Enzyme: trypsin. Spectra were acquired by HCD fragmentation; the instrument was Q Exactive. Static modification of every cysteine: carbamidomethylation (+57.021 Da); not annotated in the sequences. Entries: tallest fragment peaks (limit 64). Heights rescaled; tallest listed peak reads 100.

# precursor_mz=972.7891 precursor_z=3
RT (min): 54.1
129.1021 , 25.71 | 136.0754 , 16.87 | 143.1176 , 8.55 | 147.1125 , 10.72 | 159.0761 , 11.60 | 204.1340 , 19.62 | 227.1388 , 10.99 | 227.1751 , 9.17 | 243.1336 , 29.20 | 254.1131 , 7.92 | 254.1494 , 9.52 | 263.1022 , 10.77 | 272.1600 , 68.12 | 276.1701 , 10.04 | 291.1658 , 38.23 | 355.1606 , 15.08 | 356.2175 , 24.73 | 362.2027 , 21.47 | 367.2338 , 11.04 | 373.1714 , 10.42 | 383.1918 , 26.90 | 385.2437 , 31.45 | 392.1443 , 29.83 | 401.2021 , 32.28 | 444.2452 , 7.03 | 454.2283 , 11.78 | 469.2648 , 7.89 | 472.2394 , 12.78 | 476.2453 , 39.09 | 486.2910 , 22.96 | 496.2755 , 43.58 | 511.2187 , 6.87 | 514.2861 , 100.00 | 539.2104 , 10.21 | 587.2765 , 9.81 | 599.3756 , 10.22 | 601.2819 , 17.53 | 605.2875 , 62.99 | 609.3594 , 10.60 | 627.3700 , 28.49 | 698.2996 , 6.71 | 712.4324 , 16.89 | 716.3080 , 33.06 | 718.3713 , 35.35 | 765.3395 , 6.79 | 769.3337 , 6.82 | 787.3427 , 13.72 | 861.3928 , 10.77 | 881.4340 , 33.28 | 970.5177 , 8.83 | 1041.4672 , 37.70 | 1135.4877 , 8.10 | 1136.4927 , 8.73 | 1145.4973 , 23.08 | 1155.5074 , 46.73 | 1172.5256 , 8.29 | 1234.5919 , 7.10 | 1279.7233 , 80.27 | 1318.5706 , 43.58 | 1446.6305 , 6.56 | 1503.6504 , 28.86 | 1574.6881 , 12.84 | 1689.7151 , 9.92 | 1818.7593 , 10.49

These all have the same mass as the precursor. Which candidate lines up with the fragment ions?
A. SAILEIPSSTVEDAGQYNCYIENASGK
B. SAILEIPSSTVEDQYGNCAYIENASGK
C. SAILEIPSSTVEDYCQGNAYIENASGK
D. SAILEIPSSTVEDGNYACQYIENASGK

Answer: A

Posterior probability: 99%
Labelled peaks: y1-H2O (129.1021) | imm. Y (136.0754) | y1 (147.1125) | b2 (159.0761) | y2 (204.1340) | int. IL (227.1751) | int. LE (243.1336) | b3-H2O (254.1494) | b3 (272.1600) | y3 (291.1658) | int. ILE (356.2175) | y4 (362.2027) | b4-H2O (367.2338) | int. PSST (373.1714) | b4 (385.2437) | int. PSSTV (472.2394) | y5 (476.2453) | a5 (486.2910) | b5-H2O (496.2755) | b5 (514.2861) | y6-H2O (587.2765) | a6 (599.3756) | int. PSSTVE (601.2819) | y6 (605.2875) | b6-H2O (609.3594) | b6 (627.3700) | y7 (718.3713) | y8 (881.4340) | y9 (1041.4672) | y21-H2O^2+ (1136.4927) | y21^2+ (1145.4973) | y10 (1155.5074) | y11 (1318.5706) | y12 (1446.6305) | y13 (1503.6504) | y14 (1574.6881) | y15 (1689.7151) | y16 (1818.7593)